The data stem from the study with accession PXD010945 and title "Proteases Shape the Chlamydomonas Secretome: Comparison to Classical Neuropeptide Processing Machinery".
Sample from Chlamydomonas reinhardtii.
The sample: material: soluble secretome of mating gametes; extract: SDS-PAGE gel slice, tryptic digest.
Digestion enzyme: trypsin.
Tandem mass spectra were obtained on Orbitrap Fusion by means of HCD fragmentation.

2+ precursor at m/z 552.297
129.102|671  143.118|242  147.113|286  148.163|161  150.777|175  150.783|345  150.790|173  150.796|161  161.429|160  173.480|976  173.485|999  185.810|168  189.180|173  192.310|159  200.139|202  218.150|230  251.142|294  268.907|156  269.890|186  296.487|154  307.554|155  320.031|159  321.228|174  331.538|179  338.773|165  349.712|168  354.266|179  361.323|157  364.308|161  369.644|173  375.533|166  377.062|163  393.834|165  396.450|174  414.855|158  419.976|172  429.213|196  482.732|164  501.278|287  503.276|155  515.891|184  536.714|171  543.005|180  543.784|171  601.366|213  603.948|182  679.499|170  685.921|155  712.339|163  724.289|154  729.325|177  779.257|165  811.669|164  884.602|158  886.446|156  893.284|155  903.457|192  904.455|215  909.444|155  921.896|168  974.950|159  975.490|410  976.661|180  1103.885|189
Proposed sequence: KAMGDAAVAAAK
Estimated confidence: strong, 90%
Modifications: none
Monoisotopic mass: 1102.5805 Da
Intensity explained: 18%
Bond coverage: 5 of 11
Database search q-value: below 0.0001
Species: Chlamydomonas reinhardtii
Observed mass: 1102.579 Da
Fragment assignments:
- y1-H2O, 129.102
- y1, 147.113
- b2, 200.139
- y2, 218.150
- prec-NH3++, 543.784
- y7, 601.366
- b10, 886.446
- y10, 904.455
- y11, 975.490